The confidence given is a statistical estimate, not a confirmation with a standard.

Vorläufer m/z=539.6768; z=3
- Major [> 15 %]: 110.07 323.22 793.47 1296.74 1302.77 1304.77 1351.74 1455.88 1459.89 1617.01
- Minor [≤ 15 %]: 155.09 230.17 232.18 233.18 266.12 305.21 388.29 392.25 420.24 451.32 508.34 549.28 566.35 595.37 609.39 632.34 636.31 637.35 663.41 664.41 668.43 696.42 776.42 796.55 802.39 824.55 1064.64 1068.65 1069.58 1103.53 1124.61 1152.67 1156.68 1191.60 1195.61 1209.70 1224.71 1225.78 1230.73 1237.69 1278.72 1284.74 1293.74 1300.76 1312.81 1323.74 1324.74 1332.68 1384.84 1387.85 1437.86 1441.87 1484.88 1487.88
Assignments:
451.32  y1 +K[TMTpro]
508.34  y2 +G
609.39  y3 +T
696.42  y4 +S
793.47  y5 +P
1225.78  y6 +K[TMTpro]
392.25  b1 +[TMTpro]-S
824.55  b2 +K[TMTpro]
796.55  a2
1617.01  p
305.21  tag ion
Putative peptide: [TMTpro]-SK[TMTpro]PSTGK[TMTpro]
Match confidence: 0.90
Modifications: a TMTpro tag on the N-terminus, a TMTpro tag on K2 and a TMTpro tag on K7
Calculated mass: 1616.0079 Da
Precursor error: +0.4 ppm
Share of listed intensity explained: 19%
Cleavages seen: 6 of 6
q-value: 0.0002
Protein's organism: Rattus norvegicus
Precursor neutral mass: 1616.009 Da
Residues whose order the peaks leave open: none

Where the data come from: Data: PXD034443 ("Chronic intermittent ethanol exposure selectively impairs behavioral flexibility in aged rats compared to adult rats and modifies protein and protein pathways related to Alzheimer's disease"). Origin (species): Rattus norvegicus. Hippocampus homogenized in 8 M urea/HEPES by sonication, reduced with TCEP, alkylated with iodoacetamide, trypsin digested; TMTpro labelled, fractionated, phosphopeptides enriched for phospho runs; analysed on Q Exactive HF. Sample details: material: hippocampus; time: aged (70 weeks old at start); tmt mix: ethanol gavage and water gavage rats; fraction: 16. Digestion was done with trypsin. Acquired on Q Exactive HF.